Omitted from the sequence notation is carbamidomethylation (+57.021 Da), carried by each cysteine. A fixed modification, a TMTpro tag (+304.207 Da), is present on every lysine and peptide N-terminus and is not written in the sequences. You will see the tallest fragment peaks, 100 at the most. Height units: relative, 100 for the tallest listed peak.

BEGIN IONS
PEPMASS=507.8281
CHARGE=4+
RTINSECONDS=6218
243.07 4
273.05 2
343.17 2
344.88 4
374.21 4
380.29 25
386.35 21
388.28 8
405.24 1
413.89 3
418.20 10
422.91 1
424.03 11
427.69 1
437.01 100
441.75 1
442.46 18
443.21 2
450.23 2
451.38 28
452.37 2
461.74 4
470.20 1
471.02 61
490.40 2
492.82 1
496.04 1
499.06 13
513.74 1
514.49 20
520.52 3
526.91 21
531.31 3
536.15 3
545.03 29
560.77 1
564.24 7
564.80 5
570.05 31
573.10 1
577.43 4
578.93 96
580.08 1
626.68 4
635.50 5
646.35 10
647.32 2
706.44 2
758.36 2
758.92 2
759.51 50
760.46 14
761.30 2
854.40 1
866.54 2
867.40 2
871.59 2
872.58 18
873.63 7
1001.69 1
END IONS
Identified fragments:
y1 +K: 451.38
y2(2+) +K: 442.46
y3(2+) +G: 471.02
y4(2+) +S: 514.49
y5(2+) +E: 578.93
y5(3+): 386.35
y6(2+) +I: 635.50
y6(3+): 424.03
b1 +I: 418.20
b2 +L: 531.31
b3 +D: 646.35
b4 +L: 759.51
b5 +I: 872.58
b5(2+): 437.01
b7(2+) +ES: 545.03
y2-NH3: 866.54
y5-H2O(2+): 570.05
b4(2+) or y5-H2O(3+): 380.29
y1 isotope: 452.37
b3 isotope: 647.32
b4 isotope: 760.46
b5 isotope: 873.63
Sequences that fit:
1. ILDLIESGKK: 0.99
Modifications: only the fixed ones
Elemental formula: C74[13C]21H165N15[15N]6O25
Calculated mass: 2027.2812 Da
Intensity explained: 82%
Bond coverage: 9 of 9
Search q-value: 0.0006
Protein match: Aldehyde dehydrogenase 1A1 (Aldh1a1, P24549)
Location: 354-363
Species: Mus musculus
Precursor neutral mass: 2027.283 Da
Residues the ladder does not order: none

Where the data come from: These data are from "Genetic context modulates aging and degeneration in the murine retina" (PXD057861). Sample organism: Mus musculus. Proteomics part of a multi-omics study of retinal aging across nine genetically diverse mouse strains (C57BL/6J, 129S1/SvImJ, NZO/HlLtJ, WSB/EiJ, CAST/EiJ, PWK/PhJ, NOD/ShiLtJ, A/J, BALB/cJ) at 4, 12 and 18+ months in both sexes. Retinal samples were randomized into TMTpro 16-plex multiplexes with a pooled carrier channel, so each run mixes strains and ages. Conditions of this sample: material: retina; mixed conditions: nine mouse strains at 4, 12 and 18 months, both sexes, plus pooled carrier channel. Proteolysis: trypsin. For these measurements the instrument was Orbitrap Eclipse and fragmentation was done by CID. Expect fragment mass errors of up to 0.5 m/z.